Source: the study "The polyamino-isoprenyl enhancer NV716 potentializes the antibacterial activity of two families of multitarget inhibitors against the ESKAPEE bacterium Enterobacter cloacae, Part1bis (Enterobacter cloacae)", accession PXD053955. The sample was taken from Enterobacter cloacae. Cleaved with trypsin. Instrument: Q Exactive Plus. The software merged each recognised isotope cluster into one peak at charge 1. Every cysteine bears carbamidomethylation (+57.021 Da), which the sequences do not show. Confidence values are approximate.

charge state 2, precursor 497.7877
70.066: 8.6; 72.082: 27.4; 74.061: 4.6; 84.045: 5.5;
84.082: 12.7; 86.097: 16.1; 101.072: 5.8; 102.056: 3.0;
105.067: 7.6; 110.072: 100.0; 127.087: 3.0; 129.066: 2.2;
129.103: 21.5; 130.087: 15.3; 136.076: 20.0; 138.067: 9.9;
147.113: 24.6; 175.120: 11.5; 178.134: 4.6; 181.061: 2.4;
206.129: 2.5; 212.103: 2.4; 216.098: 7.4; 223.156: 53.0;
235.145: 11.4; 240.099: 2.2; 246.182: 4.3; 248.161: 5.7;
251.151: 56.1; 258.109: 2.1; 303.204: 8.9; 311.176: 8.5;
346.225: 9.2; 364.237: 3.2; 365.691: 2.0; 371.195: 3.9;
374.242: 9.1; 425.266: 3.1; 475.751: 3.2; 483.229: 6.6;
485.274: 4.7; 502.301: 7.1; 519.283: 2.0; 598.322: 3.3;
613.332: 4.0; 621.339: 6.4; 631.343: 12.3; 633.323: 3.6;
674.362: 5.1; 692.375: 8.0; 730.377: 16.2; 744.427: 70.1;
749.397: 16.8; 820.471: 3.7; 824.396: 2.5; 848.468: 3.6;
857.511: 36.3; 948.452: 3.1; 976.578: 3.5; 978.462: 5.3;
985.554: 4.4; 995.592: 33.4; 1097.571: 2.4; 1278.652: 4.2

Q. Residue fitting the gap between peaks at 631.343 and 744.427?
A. Peak-to-peak difference 113.084; matches leucine or isoleucine (L/I), residue mass 113.084.

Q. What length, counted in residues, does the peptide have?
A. 9 residues.

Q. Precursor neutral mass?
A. 993.561 Da [(m/z − 1.00728) × 2].

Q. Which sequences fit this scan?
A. HLLEQAGVK, probability 99%

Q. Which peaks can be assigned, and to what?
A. immonium V = 72.082 | immonium E-H2O = 84.045 | immonium K-NH3 = 84.082 | immonium L/I = 86.097 | immonium Q = 101.072 | immonium E = 102.056 | immonium H = 110.072 | int(AG) = 129.066 | y(1)-H2O = 129.103 | y(1)-NH3 = 130.087 | y(1) = 147.113 | a(2) = 223.156 | int(EQ-H2O) = 240.099 | y(2) = 246.182 | b(2) = 251.151 | int(EQ) = 258.109 | y(3) = 303.204 | b(5)^2+ = 311.176 | b(3)-H2O = 346.225 | b(3) = 364.237 | int(LEQ) = 371.195 | y(4) = 374.242 | y(5)-NH3 = 485.274 | y(5) = 502.301 | y(6)-H2O = 613.332 | b(5) = 621.339 | y(6) = 631.343 | b(6)-H2O = 674.362 | b(6) = 692.375 | y(7) = 744.427 | b(7) = 749.397 | a(8) = 820.471 | b(8) = 848.468 | y(8) = 857.511